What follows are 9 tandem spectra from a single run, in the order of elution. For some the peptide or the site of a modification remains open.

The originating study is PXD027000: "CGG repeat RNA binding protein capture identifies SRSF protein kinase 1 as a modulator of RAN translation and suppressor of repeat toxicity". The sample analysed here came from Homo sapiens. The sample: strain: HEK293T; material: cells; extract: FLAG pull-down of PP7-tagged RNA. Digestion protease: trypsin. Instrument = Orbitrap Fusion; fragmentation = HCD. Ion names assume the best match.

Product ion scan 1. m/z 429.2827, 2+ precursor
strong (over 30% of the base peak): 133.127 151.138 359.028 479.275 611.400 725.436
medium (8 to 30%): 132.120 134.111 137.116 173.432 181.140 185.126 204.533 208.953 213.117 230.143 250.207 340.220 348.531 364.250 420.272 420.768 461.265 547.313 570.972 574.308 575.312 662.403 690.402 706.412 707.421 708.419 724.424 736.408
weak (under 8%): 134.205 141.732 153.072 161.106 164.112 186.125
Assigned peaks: y1-H2O 133.127, y1-NH3 134.111, y1 151.138, b2-NH3 230.143, y2 250.207, y3 364.250, p-H2O++ 420.272, p-NH3++ 420.768, y4-H2O 461.265, y4 479.275, y5 611.400, b6-NH3 690.402, b6 707.421, y6-NH3 708.419, y6 725.436
Candidate peptides: {"K(+4.03)NK(+4.03)DNVK(+4.03)": "high"}
Precursor error: -1.3 ppm
Cleavages seen: 6 of 6
Protein: Large ribosomal subunit protein eL38 (RPL38, P63173)
Location: 27-33
Measured neutral mass: 856.551 Da

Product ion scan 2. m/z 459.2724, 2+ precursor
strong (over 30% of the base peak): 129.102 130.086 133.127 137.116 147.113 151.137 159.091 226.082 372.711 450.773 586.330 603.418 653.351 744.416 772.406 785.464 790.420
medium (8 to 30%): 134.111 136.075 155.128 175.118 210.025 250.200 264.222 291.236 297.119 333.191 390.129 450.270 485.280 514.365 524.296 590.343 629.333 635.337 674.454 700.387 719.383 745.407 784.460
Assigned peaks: y1-H2O 137.116, y1 155.128, b2-H2O 226.082, y2 291.236, b3-H2O 297.119, p-H2O++ 450.270, y4-H2O 514.365, y5 603.418, y6 674.454, b7-H2O 745.407
Candidate peptides: {"ENAAQLK(+8.01)K(+8.01)": "medium"}
Measured neutral mass: 916.530 Da

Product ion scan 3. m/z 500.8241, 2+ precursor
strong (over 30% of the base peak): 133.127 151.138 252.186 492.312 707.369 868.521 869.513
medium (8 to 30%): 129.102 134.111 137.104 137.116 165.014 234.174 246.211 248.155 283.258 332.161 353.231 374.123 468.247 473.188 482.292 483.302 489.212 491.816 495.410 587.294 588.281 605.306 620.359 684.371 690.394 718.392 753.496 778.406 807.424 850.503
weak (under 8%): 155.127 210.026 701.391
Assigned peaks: y1-H2O 133.127, y1-NH3 134.111, y1 151.138, internal LK(+4.03) 246.211, b2 248.155, y2 283.258, internal DEEV 473.188, b4-NH3 489.212, p-H2O++ 491.816, p-NH3++ 492.312, y4 495.410, b5-H2O 587.294, b5-NH3 588.281, b5 605.306, a6 690.394, b6 718.392, y6 753.496, y7 868.521
Candidate peptides: {"K(+4.03)DEEVLK(+4.03)K(+4.03)": "high"}
Precursor error: -1.7 ppm
Cleavages seen: 6 of 7
Measured neutral mass: 999.634 Da

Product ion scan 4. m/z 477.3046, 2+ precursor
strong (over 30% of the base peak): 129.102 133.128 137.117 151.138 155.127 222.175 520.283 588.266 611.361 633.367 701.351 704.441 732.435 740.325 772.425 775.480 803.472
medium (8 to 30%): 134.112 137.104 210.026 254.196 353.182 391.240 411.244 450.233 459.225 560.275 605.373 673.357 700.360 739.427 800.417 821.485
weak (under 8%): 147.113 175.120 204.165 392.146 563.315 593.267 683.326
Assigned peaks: y1-H2O 133.128, y1-NH3 134.112, y1 151.138, y2-H2O 204.165, y2 222.175, b3 391.240, b4 520.283, a5 605.373, b5 633.367, a6 704.441, b6 732.435, a7 775.480, b7 803.472
Candidate peptides: {"R(+6.02)VEELVAK(+4.03)": "high"}
Precursor error: -0.4 ppm
Cleavages seen: 5 of 7
Protein: Arginine and glutamate-rich protein 1 (ARGLU1, Q9NWB6)
Location: 133-140
Measured neutral mass: 952.595 Da

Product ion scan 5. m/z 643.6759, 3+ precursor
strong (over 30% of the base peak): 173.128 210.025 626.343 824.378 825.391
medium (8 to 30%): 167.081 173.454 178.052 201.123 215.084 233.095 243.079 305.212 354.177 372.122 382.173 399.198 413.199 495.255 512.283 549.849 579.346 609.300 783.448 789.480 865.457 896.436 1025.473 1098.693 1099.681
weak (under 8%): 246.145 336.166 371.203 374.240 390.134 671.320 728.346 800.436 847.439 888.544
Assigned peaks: a2 173.128, b2 201.123, y3 305.212, y10++ 549.849, y7 789.480, y14++ 800.436, y8 888.544, y10 1098.693
Candidate peptides: {"SLEEDQEPIVSHQK(+4.03)PGK(+4.03)": "medium"}
Measured neutral mass: 1928.006 Da

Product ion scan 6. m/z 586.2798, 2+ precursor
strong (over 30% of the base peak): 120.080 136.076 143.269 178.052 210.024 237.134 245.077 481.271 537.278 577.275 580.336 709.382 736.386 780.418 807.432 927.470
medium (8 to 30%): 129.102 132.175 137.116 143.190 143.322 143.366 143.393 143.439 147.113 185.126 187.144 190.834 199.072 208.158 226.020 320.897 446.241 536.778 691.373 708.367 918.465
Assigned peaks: immonium F 120.080, y1 185.126, b2 245.077, y3 481.271, p-H2O++ 577.275, y4 580.336, y5-H2O 691.373, y5 709.382, y6 780.418, y7 927.470
Candidate peptides: {"EDFAEVC(+57.02)K(+8.01)R(+10.01)": "high"}
Precursor error: -0.7 ppm
Cleavages seen: 6 of 8
Protein: Multiple myeloma tumor-associated protein 2 (MMTAG2, Q9BU76)
Location: 97-105
Measured neutral mass: 1170.545 Da

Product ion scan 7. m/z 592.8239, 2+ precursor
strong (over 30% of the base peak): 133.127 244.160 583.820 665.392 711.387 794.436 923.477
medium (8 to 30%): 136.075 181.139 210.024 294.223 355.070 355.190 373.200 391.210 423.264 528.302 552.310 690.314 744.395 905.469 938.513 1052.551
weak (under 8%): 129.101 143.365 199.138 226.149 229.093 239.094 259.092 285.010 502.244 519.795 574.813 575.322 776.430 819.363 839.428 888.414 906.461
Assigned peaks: y1 181.139, b2-H2O 244.160, internal EE 259.092, y2 294.223, b3-H2O 373.200, b3 391.210, y3 423.264, b4-H2O 502.244, y8++ 528.302, y4 552.310, p-H2O++ 583.820, y5 665.392, y6-H2O 776.430, y6 794.436, y7-H2O 905.469, y7 923.477
Candidate peptides: {"EK(+4.03)EELEEIR(+6.02)": "high"}
Precursor error: +0.2 ppm
Cleavages seen: 8 of 8
Protein: RNA-binding protein 25 (RBM25, P49756)
Location: 539-547
Measured neutral mass: 1183.633 Da

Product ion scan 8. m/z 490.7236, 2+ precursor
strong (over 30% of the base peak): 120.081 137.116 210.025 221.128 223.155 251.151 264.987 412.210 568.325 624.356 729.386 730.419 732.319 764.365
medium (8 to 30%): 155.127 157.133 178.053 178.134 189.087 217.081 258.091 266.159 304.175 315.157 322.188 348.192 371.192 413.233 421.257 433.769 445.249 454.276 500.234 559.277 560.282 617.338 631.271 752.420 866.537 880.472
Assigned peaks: immonium F 120.081, a2 189.087, b2 217.081, y3 445.249, y4 560.282, y6 764.365
Candidate peptides: {"SEGFDTYR(+6.02)": "low"}
Measured neutral mass: 979.433 Da

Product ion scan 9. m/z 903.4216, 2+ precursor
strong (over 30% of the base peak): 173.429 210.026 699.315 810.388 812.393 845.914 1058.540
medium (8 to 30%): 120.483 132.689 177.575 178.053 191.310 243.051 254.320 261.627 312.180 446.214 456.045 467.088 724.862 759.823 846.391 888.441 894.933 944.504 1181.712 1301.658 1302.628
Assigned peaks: y2 312.180, y5 699.315, y11++ 724.862, y13++ 810.388, y6 812.393, y14++ 845.914, y7 944.504, y8 1058.540, y10 1301.658
Candidate peptides: {"DAGNFDQNK(+4.03)LEEEMR(+6.02)": "high"}
Precursor error: -0.5 ppm
Cleavages seen: 9 of 14
Protein: Probable ATP-dependent RNA helicase DDX46 (DDX46, Q7L014)
Location: 147-161
Measured neutral mass: 1804.829 Da